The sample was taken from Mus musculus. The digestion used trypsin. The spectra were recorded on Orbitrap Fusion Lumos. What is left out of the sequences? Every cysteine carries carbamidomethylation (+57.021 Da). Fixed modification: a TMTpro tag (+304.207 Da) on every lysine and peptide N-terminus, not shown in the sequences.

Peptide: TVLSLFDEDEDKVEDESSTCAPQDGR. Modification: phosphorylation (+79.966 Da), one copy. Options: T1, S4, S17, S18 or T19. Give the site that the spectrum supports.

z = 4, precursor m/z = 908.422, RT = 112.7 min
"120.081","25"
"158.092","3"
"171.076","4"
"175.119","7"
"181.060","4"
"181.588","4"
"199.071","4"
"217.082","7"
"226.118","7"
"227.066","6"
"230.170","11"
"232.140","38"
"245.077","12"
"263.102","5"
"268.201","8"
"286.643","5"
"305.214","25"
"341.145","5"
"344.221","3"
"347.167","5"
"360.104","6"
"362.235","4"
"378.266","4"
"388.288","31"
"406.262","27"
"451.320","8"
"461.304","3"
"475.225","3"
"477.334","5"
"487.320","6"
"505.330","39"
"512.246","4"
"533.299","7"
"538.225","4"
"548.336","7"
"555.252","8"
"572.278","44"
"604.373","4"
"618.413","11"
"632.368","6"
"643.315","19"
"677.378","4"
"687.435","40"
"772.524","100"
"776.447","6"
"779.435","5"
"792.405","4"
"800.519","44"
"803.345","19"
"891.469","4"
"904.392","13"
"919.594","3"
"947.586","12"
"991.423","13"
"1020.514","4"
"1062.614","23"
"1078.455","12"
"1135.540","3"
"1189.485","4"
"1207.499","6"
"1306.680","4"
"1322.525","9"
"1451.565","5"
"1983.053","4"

Judged by b1 at 406.262, b2 at 505.330 and b3 at 618.413, the fit is to S4 and not to T1. Putting the modification on S4 matches y10 at 1078.455, y11 at 1207.499 and y12 at 1322.525; putting it on S17 does not. S4, not S18, is consistent with y9 at 991.423, y10 at 1078.455 and y12 at 1322.525. The modification is located at S4, i.e. TVLS(ph)LFDEDEDKVEDESSTCAPQDGR.

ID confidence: firm, 99%
Marked peaks:
  800.519 b5-H3PO4
  572.278 y5
  687.435 b4-H3PO4
  505.330 b2
  232.140 y2
  406.262 b1
  120.081 immonium F
  305.214 whole tag
  1062.614 b7-H3PO4
  643.315 y6
  803.345 y7
  991.423 y9
  904.392 y8
  1078.455 y10
  947.586 b6-H3PO4
  245.077 int. DE
  618.413 b3
  1322.525 y12
  555.252 y5-NH3
  226.118 int. PQ
  217.082 int. ES
  175.119 y1
  548.336 int. DK
  776.447 int. EDKV
  1207.499 y11
  487.320 b2-H2O
  227.066 int. DE-H2O
  360.104 int. DED
  341.145 int. PQD
  477.334 a2
  286.643 y5^2
  1451.565 y13
  347.167 y3
  263.102 int. FD
  677.378 int. EDK
  1189.485 y11-H2O
  1983.053 b12-H3PO4
  199.071 int. ES-H2O
  792.405 int. DEDK
  1306.680 b9-H3PO4
  378.266 a1
  158.092 y1-NH3
  475.225 y4